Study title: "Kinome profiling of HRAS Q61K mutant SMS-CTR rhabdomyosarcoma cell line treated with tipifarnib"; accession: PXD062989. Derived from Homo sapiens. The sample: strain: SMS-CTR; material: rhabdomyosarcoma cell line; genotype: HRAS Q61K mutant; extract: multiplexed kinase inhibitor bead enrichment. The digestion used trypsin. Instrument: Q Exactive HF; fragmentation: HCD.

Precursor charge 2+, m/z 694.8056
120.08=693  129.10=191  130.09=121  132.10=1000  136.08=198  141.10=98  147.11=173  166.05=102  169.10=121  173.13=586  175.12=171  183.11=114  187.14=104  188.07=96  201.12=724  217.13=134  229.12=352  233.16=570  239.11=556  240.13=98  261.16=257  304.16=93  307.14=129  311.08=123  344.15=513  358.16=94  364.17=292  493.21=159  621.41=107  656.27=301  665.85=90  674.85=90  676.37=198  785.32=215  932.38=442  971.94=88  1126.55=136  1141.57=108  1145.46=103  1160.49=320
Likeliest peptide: VEDLFEYEGC[+57.0215]K (confident, 99%)
Precursor mass error: +0.0 ppm
Backbone bonds with an ion: 9 of 10
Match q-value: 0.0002
Fragment assignments: 147.11: y1 +K; 307.14: y2 +C[+57.0215]; 364.17: y3 +G; 493.21: y4 +E; 656.27: y5 +Y; 785.32: y6 +E; 932.38: y7 +F; 1160.49: y9 +DL; 229.12: b2 +VE; 344.15: b3 +D; 129.10: y1-H2O; 130.09: y1-NH3; 201.12: a2; 233.16: int. LF-CO; 261.16: int. LF; 358.16: int. EDL; 120.08: Imm-F; 136.08: Imm-Y